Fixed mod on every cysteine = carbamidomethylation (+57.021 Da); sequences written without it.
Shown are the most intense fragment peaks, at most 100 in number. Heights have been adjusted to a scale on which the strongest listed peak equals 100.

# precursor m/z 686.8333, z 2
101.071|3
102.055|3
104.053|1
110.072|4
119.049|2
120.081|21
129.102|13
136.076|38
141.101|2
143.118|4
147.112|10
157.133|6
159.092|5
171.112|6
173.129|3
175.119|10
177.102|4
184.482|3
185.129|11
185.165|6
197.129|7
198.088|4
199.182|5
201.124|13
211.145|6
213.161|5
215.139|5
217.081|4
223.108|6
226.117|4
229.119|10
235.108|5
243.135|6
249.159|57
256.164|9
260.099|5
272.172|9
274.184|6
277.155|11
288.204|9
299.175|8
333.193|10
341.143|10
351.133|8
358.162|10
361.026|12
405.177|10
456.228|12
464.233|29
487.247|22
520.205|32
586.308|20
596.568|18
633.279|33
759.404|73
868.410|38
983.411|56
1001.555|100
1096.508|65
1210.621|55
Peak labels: y1 +K = 147.11; y2 +W = 333.19; y3 +M = 464.23; y6 +FQE = 868.41; y7 +D = 983.41; y8 +L = 1096.51; b2 +YI = 277.16; y1-H2O = 129.10; b4-H2O = 487.25; a2 = 249.16; int(FQE) = 405.18; int(DFQE) = 520.21; Imm-Q = 101.07; Imm-E = 102.06; Imm-M = 104.05; Imm-F = 120.08; Imm-Y = 136.08; Imm-W = 159.09
Possible peptides:
  YILDFQEMWK (0.98)
Precursor mass error: -0.9 ppm
Matched intensity: 44%
Observed mass: 1371.652 Da
Order not fixed by the main ion series: Y1-I2, F5-E7

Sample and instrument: Source species: Polytomella sp. SAG 198.80. The sample: strain: SAG 198.80; material: cells; medium: HAP medium with acetate (1 gC/L); time: exponential growth phase. Proteolysis: trypsin. The instrument used was Q Exactive HF.